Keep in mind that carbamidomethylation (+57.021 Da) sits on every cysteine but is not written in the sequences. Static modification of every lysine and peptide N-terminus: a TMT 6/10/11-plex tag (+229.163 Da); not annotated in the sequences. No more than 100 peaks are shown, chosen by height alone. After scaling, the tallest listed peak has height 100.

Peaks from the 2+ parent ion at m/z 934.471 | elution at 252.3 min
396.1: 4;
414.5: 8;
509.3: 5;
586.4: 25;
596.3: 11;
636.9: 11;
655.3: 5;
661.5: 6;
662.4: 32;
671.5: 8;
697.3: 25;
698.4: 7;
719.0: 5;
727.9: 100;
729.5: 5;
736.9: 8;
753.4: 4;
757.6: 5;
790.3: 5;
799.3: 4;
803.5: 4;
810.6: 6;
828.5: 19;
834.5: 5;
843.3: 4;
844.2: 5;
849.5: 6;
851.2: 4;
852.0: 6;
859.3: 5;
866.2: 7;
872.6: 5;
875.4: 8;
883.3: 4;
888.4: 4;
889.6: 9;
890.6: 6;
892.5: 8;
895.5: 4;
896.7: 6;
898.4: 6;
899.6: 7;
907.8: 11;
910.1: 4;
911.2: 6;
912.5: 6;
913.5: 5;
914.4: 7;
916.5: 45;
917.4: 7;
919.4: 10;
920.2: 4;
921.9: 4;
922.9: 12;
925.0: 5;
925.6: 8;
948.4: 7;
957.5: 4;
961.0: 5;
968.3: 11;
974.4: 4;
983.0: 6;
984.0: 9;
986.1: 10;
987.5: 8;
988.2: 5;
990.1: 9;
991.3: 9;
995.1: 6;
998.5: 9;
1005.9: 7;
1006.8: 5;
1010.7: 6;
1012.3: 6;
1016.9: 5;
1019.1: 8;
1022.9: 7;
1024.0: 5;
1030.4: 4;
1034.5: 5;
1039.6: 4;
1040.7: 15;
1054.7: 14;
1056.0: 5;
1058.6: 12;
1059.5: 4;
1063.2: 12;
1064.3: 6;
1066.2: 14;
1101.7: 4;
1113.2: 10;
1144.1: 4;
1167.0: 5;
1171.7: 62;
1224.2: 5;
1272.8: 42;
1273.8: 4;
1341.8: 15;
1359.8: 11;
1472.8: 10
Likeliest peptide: VLTDAVDDITSIDDF (99%)
Mods: only the fixed ones
Elemental formula: C79[13C]4H131N16[15N]O31
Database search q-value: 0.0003
Source protein: Catenin alpha-1 (Ctnna1, Q5U302)
Taxon: Rattus norvegicus
Precursor neutral mass: 1866.927 Da
Order not fixed by the main ion series: V1-A5, D13-F15
Fragment assignments:
| m/z | ion |
|---|---|
| 396.1 | y3 |
| 509.3 | y4 |
| 596.3 | y5 |
| 697.3 | y6 |
| 698.4 | y6 iso1 |
| 729.5 | b5 |
| 810.6 | b6-H2O |
| 828.5 | b6 |
| 1058.6 | b8 |
| 1059.5 | b8 iso1 |
| 1171.7 | b9 |
| 1272.8 | b10 |
| 1273.8 | b10 iso1 |
| 1341.8 | b11-H2O |
| 1359.8 | b11 |
| 1472.8 | b12 |

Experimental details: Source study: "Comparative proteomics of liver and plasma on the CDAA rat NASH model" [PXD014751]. The sample was taken from Rattus norvegicus. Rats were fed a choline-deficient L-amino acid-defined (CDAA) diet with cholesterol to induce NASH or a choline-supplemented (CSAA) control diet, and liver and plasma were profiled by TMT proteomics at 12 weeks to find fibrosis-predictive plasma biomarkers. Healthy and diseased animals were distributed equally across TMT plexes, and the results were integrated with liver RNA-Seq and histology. Conditions of this sample: strain: Han Wistar (RjHan:WI); time: 12 weeks on diet; diet: CDAA and CSAA animals mixed in one TMT plex. The peptides come from proteins digested with trypsin. Instrument: Orbitrap Fusion Lumos; fragmentation: CID. Fragment masses are of low resolution, good to about 0.5 m/z.